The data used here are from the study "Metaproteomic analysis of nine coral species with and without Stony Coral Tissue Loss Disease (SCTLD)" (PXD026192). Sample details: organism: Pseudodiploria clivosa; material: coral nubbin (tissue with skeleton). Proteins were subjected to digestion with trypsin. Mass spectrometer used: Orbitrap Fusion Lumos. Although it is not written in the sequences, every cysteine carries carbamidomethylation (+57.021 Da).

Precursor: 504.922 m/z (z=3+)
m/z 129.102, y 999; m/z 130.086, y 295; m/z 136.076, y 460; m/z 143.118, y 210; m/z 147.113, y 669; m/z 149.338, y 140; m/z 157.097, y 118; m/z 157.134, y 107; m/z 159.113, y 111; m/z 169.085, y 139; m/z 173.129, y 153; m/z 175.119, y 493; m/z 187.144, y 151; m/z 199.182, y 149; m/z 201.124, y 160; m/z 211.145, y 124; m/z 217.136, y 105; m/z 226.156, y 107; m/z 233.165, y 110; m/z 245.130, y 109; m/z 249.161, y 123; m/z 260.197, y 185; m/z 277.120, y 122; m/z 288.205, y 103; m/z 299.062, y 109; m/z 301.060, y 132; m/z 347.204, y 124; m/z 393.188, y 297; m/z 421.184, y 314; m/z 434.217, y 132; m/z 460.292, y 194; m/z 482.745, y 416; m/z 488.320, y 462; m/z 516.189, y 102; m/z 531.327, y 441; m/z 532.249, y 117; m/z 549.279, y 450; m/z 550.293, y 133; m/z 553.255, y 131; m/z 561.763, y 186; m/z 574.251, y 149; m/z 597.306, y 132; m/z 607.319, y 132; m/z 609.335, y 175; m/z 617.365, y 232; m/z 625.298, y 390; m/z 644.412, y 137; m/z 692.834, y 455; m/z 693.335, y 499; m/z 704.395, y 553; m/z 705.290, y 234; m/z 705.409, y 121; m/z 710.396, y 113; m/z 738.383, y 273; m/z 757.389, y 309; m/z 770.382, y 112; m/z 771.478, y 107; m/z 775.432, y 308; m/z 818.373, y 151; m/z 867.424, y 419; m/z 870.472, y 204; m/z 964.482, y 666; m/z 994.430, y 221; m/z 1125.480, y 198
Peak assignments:
y1: 147.113
y2: 260.197
y5: 607.319
y6: 770.382
y7: 867.424
y7++: 434.217
y8: 964.482
y8++: 482.745
y12++: 692.834
b2: 226.156
b5: 549.279
y1-H2O: 129.102
y1-NH3: 130.086
b5-NH3: 532.249
internal PADH: 421.184
internal PPYAEM(ox): 705.290
immonium Y: 136.076
y12++ M+1: 693.335
Assignment: KPADHPPYAEM(ox)IK [99%]
Mods: oxidation on M11; Intensity explained: 43%; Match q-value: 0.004; Observed mass: 1511.744 Da; Stretches of unproven order: A3-H5, A9-M11